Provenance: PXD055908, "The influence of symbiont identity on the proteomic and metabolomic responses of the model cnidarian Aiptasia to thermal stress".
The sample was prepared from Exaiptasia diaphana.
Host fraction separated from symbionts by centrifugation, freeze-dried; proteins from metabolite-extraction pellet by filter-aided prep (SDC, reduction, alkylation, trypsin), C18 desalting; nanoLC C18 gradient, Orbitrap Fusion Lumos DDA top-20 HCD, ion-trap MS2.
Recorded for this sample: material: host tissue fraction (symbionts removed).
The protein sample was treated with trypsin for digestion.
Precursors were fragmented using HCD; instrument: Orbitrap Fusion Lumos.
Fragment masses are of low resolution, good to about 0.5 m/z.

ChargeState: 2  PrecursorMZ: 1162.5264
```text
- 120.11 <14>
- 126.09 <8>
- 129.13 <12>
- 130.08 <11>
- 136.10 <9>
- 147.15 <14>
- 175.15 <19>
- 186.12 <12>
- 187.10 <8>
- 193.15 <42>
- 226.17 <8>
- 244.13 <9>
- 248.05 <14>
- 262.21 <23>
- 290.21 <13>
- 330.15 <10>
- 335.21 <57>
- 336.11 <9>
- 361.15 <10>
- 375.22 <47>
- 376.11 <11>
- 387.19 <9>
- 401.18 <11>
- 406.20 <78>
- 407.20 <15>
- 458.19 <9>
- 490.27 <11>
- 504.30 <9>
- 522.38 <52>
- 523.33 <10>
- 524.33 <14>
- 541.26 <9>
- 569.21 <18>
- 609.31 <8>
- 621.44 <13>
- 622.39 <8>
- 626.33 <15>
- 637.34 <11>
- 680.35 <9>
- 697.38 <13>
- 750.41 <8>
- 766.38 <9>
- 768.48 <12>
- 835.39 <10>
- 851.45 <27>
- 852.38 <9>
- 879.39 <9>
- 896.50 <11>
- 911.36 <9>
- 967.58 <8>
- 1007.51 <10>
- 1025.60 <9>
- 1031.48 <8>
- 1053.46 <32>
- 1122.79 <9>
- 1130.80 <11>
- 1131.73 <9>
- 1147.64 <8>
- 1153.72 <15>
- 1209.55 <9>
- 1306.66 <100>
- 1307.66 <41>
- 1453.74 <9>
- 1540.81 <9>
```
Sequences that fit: {"(+57.02)-YNAYGASSFPGVSDTIFDAER": 0.75}
Neutral mass: 2323.038 Da
Peak identities: {"y12+": 1306.66, "b3+": 406.20, "b2+": 335.21, "y3+": 375.22, "a1+": 193.15, "y12+ M+1": 1307.66, "y9+": 1053.46, "y7+": 851.45, "y1+": 175.15, "b4+": 569.21, "b5+": 626.33, "b3+ M+1": 407.20, "prec-H2O++": 1153.72, "imm. F": 120.11, "b6+": 697.38, "y5+": 637.34, "y4+": 490.27, "y3+ M+1": 376.11, "y13+": 1453.74, "b6-NH3+": 680.35, "a4+": 541.26, "y11+": 1209.55, "imm. Y": 136.10, "y7+ M+1": 852.38, "b7-H2O+": 766.38, "y14+": 1540.81, "b5-NH3+": 609.31, "y6+": 750.41}